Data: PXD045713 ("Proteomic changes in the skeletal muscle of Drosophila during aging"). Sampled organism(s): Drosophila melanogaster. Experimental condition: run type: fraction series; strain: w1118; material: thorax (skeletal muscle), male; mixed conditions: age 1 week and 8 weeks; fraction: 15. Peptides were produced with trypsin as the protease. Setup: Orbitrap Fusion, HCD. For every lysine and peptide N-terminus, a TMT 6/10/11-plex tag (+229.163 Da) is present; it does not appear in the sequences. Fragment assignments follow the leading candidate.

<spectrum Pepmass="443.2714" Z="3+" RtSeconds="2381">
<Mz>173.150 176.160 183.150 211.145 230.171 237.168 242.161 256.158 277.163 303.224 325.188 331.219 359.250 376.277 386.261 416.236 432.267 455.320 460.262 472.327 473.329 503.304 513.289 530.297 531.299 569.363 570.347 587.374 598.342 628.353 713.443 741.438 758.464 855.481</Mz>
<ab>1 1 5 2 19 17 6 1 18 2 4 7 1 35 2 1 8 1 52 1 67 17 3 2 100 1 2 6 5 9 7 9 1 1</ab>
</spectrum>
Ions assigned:
376.277,y1 +K
473.329,y2 +P
237.168,y2++
587.374,y3 +N
331.219,b1 +T
531.299,b3 +AE
741.438,b5 +LP
855.481,b6 +N
359.250,y1-NH3
455.320,y2-H2O
569.363,y3-H2O
570.347,y3-NH3
513.289,b3-H2O
303.224,a1
503.304,a3
713.443,a5
183.150,int(LP-CO)
211.145,int(LP)
325.188,int(LPN)
230.171,intact tag
Proposed sequence: TAELPNPK
Match probability: 70%
Alternative assignments: TAELPPNK, 5%; other, 25%
Two adjacent residues could be the other way round.